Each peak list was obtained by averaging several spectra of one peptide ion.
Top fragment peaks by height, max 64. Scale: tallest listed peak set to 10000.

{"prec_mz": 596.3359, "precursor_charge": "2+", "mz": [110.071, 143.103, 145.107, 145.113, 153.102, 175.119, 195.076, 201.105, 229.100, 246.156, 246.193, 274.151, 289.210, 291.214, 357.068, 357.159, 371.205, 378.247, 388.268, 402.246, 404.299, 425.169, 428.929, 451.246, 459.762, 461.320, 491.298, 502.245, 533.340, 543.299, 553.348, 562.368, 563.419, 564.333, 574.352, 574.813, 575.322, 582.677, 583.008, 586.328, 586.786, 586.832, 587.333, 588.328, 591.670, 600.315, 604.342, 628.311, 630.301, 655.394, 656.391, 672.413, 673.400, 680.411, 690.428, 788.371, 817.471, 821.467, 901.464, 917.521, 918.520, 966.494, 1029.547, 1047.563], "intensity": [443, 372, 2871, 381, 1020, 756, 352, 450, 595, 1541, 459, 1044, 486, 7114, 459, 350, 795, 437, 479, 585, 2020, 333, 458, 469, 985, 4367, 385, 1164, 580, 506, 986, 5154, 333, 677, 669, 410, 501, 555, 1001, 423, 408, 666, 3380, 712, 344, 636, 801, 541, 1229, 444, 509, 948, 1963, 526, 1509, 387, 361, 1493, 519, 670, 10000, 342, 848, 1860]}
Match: (+144.10)-EPMQTGIK(+144.10)
Conf.: near certain
Theoretical neutral mass: 1190.6573 Da
Share of listed intensity explained: 69%
Cleavages seen: 7 of 7
Fragment ions: 145.107 is tag ion, 201.105 is int PM-28, 229.100 is int PM, 246.156 is a1, 274.151 is b1, 291.214 is y1, 357.159 is int PMQ, 371.205 is b2, 404.299 is y2, 451.246 is y7-17^2, 459.762 is y7^2, 461.320 is y3, 502.245 is b3, 562.368 is y4, 587.333 is prec-18^2, 628.311 is int PMQTGI, 630.301 is b4, 672.413 is y5-18, 673.400 is y5-17, 690.428 is y5, 788.371 is b6, 821.467 is y6, 901.464 is b7, 918.520 is y7

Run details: Organism: Plasmodium falciparum. The peptide ions were fragmented by HCD.